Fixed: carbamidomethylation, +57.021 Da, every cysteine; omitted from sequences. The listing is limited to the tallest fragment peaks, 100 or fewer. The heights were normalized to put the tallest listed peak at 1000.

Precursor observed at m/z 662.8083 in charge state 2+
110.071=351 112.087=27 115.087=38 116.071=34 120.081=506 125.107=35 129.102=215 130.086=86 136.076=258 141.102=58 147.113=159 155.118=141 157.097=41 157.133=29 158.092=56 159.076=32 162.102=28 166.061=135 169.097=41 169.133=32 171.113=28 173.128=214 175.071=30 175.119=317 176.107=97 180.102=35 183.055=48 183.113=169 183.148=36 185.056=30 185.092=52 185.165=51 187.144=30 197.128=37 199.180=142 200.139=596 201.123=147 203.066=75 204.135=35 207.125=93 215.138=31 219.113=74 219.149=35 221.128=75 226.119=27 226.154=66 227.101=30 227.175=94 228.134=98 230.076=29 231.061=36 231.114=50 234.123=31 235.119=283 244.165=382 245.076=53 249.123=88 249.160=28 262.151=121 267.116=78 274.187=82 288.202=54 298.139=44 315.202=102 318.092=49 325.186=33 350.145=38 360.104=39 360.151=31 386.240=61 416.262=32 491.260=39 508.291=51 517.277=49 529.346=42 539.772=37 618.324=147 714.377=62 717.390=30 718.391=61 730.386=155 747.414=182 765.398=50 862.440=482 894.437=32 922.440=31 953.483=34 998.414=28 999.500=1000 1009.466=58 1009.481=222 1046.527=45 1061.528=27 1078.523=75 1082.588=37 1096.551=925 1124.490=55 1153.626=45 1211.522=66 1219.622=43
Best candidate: LSDDEFTMAAPK, 99%
Theoretical neutral mass: 1323.6017 Da
Bond coverage: 11 of 11
Measured neutral mass: 1323.602 Da
Fragment matches: 120.081 [imm(F)], 129.102 [y_1-H2O], 130.086 [y_1-NH3], 147.113 [y_1], 173.128 [a_2], 183.113 [b_2-H2O], 201.123 [b_2], 226.154 [y_2-H2O], 244.165 [y_2], 298.139 [b_3-H2O], 315.202 [y_3], 318.092 [internal-SDD], 360.104 [internal-DDE], 386.240 [y_4], 517.277 [y_5], 618.324 [y_6], 765.398 [y_7], 894.437 [y_8], 1009.466 [y_9], 1124.490 [y_10], 1211.522 [y_11]

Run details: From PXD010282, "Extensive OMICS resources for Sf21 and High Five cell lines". Species listed for the study: Spodoptera frugiperda and Trichoplusia ni. Conditions of this sample: strain: Sf21; material: cells; extract: tryptic peptides, high pH reversed-phase prefractionated; method: MaxQuant Andromeda peak list, HCD FTMS. Proteolytic enzyme: trypsin. Fragment peaks have been charge-reduced to 1+ wherever their charge could be determined.